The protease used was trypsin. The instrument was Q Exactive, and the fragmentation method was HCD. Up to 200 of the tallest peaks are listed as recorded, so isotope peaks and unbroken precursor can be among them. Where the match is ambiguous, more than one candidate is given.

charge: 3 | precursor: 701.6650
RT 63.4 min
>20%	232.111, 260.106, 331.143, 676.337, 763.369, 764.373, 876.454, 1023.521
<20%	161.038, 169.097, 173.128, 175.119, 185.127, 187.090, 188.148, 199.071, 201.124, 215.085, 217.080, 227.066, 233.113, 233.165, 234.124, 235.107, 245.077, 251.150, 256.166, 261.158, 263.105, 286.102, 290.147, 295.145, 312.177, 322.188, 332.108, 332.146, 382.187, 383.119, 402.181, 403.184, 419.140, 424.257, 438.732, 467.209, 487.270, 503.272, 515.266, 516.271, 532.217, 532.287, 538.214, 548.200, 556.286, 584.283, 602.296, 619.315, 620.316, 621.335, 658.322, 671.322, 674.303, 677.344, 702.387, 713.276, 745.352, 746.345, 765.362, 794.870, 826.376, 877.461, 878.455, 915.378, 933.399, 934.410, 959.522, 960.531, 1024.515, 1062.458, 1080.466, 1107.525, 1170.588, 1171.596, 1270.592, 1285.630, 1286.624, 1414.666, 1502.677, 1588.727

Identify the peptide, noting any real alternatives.
#1 C(+57.02)VAALSSEDFFLSGSK(+114.04)DR [99%]

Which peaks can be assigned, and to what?
y1 at 175.119; y2 at 290.147; y3 at 532.287; y4 at 619.315; y5 at 676.337; y6 at 763.369; y6^2+ at 382.187; y7 at 876.454; y7^2+ at 438.732; y8 at 1023.521; y9 at 1170.588; y10 at 1285.630; y11 at 1414.666; y13 at 1588.727; y13^2+ at 794.870; b2 at 260.106; b3 at 331.143; b4 at 402.181; b5 at 515.266; b6 at 602.296; b9 at 933.399; b10 at 1080.466; y5-18 at 658.322; y6-18 at 745.352; y6-17 at 746.345; b6-18 at 584.283; b7-18 at 671.322; b9-18 at 915.378; b10-18 at 1062.458; a2 at 232.111; a5 at 487.270; int LS-28 at 173.128; int AL at 185.127; int SE-18 at 199.071; int LS at 201.124; int SE at 217.080; int ED-18 at 227.066; int FL-28 at 233.165; int DF-28 at 235.107; int ED at 245.077; int AAL at 256.166; int FL at 261.158; int DF at 263.105; int FF at 295.145; int SED at 332.108; int SSED at 419.140; a2 M+1 at 233.113; b3 M+1 at 332.146; b4 M+1 at 403.184; b5 M+1 at 516.271; y4 M+1 at 620.316; y5 M+1 at 677.344; y6 M+1 at 764.373; y7 M+1 at 877.461; b9 M+1 at 934.410; y9 M+1 at 1171.596; y10 M+1 at 1286.624

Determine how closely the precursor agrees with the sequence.
Since the calculated m/z is 701.6652, the error works out to -0.3 ppm.

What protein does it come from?
WD repeat-containing protein 81 (Wdr81, Q5ND34), residues 1646 to 1663.

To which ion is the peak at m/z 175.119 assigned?
The ion y1 accounts for m/z 175.119: the last residue (R), charge 1+.

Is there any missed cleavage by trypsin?
Missed cleavages: none.